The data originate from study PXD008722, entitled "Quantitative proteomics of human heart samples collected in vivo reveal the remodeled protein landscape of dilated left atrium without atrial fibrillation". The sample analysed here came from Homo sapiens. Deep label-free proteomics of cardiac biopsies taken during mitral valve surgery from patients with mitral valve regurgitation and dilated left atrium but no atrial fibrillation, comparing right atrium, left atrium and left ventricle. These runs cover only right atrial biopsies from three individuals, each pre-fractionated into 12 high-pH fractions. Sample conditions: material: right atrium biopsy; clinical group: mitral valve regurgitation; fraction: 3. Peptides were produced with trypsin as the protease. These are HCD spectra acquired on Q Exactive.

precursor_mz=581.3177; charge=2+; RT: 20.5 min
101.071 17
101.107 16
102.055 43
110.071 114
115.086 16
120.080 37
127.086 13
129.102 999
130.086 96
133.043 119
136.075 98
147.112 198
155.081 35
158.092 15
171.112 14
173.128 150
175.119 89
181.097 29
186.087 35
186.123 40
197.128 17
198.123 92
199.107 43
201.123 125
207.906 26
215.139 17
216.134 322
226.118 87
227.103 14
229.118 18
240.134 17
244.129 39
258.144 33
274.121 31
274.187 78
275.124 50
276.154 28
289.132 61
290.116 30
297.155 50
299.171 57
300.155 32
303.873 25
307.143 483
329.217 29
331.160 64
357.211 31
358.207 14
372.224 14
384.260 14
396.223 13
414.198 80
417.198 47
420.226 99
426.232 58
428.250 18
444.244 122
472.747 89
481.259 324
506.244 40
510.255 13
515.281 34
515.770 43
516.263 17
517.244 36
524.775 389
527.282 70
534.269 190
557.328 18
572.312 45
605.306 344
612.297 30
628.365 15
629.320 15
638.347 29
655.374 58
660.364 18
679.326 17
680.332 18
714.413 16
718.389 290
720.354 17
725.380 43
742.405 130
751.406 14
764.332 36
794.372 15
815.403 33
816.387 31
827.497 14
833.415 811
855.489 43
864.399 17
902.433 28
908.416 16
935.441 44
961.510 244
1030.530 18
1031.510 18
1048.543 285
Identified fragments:
147.112: y1 +K
307.143: y2 +C[+57.0215]
420.226: y3 +I
534.269: y4 +N
605.306: y5 +A
718.389: y6 +L
833.415: y7 +D
961.510: y8 +K
481.259: y8 2+
1048.543: y9 +S
524.775: y9 2+
201.123: b2 +IS
329.217: b3 +K
444.244: b4 +D
557.328: b5 +L
628.365: b6 +A
742.405: b7 +N
855.489: b8 +I
428.250: b8 2+
129.102: y1-H2O
130.086: y1-NH3
289.132: y2-H2O
290.116: y2-NH3
517.244: y4-NH3
815.403: y7-H2O
816.387: y7-NH3
472.747: y8-NH3 2+
1030.530: y9-H2O
1031.510: y9-NH3
515.770: y9-H2O 2+
516.263: y9-NH3 2+
426.232: b4-H2O
725.380: b7-NH3
173.128: a2
714.413: a7
827.497: a8
572.312: precursor-H2O 2+
158.092: int(AN-CO)
186.087: int(AN)
198.123: int(SK-H2O)
216.134: int(SK)
229.118: int(DL)
244.129: int(KD)
274.121: int(IC[+57.0215])
299.171: int(LAN)
300.155: int(DLA)
331.160: int(SKD)
357.211: int(KDL)
414.198: int(DLAN)
101.107: imm. K
133.043: imm. C(cam)
Ranking:
#1 ISKDLANIC[+57.0215]K 0.99
Monoisotopic mass: 1160.6223 Da
Precursor mass error: -1.3 ppm
Matched intensity: 81%
Backbone bonds with an ion: 9 of 9
Protein: Complex I assembly factor TIMMDC1, mitochondrial (TIMMDC1, Q9NPL8)
Residues: 70-79
Protein's organism: Homo sapiens
Observed mass: 1160.621 Da
Residues whose order the peaks leave open: none